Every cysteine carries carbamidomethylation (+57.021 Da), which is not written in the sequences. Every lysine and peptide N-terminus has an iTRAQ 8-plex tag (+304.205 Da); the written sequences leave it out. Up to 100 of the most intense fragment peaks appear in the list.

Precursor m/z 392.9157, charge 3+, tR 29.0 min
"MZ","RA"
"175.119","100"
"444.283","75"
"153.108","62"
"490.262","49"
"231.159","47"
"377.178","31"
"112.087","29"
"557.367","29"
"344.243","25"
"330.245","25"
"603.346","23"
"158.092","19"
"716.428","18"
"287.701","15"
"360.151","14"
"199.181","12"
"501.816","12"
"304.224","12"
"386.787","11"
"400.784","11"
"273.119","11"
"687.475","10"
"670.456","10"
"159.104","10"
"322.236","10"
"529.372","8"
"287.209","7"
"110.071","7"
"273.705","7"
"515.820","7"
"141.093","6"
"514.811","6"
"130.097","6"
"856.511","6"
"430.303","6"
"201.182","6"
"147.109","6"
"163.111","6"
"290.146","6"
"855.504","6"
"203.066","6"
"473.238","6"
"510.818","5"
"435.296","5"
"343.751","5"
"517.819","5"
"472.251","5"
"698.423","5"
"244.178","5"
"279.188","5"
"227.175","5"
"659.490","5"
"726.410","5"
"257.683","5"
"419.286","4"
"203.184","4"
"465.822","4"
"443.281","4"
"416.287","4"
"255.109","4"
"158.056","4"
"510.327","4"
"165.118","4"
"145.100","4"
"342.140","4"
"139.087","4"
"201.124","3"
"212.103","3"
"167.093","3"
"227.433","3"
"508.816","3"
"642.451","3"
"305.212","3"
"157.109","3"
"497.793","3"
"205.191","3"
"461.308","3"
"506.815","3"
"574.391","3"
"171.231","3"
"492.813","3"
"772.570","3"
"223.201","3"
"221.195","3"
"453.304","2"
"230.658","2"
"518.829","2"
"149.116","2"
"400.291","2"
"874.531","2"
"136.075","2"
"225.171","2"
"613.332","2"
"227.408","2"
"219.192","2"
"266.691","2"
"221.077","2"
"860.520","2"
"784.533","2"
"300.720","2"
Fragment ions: 112.087 = imm R-NH3, 157.109 = y1-H2O, 158.092 = y1-NH3, 175.119 = y1, 199.181 = internal LI-CO, 201.124 = internal IS, 203.066 = internal SD, 227.175 = internal LI, 231.159 = b1++, 273.119 = y2-NH3, 279.188 = b2-NH3++, 287.701 = b2++, 290.146 = y2, 305.212 = cleaved tag, 344.243 = b3++, 360.151 = y3-NH3, 377.178 = y3, 400.784 = b4++, 435.296 = b5-H2O++, 461.308 = b1, 472.251 = y4-H2O, 473.238 = y4-NH3, 490.262 = y4, 492.813 = b6-H2O++, 501.816 = b6++, 557.367 = b2-NH3, 574.391 = b2, 603.346 = y5, 659.490 = a3, 670.456 = b3-NH3, 687.475 = b3, 698.423 = y6-H2O, 716.428 = y6
Possible peptides: {"RLIISDR": "firm, 99%"}
Mods: only the fixed ones
Elemental formula: C44[13C]7H93N16[15N]O14
Theoretical neutral mass: 1175.7293 Da
Mass error: -3.4 ppm
Explained intensity: 55%
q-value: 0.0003
Measured neutral mass: 1175.725 Da
Residues whose order the peaks leave open: none

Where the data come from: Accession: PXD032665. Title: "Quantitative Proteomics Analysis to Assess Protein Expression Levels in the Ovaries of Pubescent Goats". Source organism: Capra hircus. The sample: strain: Anhui white goat; material: ovary; itraq mix: prepubertal and pubertal ovaries. Proteins were cut into peptides with trypsin. Acquisition instrument: Q Exactive HF.